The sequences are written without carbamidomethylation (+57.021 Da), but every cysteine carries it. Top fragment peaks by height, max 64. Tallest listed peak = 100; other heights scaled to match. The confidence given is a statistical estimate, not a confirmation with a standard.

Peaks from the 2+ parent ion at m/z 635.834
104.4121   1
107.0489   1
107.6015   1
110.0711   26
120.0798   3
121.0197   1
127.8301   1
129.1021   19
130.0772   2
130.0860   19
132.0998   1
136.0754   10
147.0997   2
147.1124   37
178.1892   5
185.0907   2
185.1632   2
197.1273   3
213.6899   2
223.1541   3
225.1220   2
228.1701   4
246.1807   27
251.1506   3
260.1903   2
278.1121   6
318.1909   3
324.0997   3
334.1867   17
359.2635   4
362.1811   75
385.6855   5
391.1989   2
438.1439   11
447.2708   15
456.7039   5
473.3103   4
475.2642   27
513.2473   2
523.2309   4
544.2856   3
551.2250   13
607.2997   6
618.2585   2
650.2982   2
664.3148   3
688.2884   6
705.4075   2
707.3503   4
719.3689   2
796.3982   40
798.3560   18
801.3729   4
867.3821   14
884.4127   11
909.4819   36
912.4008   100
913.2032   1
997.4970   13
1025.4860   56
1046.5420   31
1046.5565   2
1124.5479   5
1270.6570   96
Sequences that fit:
1. (-17.03)-QLHLCYNIVK (very high)
PTMs: cyclisation to pyroglutamate on the N-terminus; Cleavages seen: 7 of 9; Measured neutral mass: 1269.653 Da; Residues whose order the peaks leave open: Q1-L2, C5-Y6
Peak identities:
110.0711,imm H
129.1021,y1-H2O
130.0860,y1-NH3
136.0754,imm Y
147.1124,y1
197.1273,a2
223.1541,int. LH-CO
225.1220,b2
228.1701,y2-H2O
246.1807,y2
251.1506,int. LH
278.1121,int. YN
324.0997,int. CY
334.1867,a3
359.2635,y3
362.1811,b3
391.1989,int. YNI
438.1439,int. CYN
447.2708,a4
456.7039,b7 2+
473.3103,y4
475.2642,b4
513.2473,b8 2+
551.2250,int. LCYN
796.3982,y6
798.3560,b6
909.4819,y7
912.4008,b7
1025.4860,b8
1046.5420,y8
1124.5479,b9
1270.6570,prec

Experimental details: The peptides result from digestion with trypsin. MS/MS acquired on Orbitrap Fusion Lumos.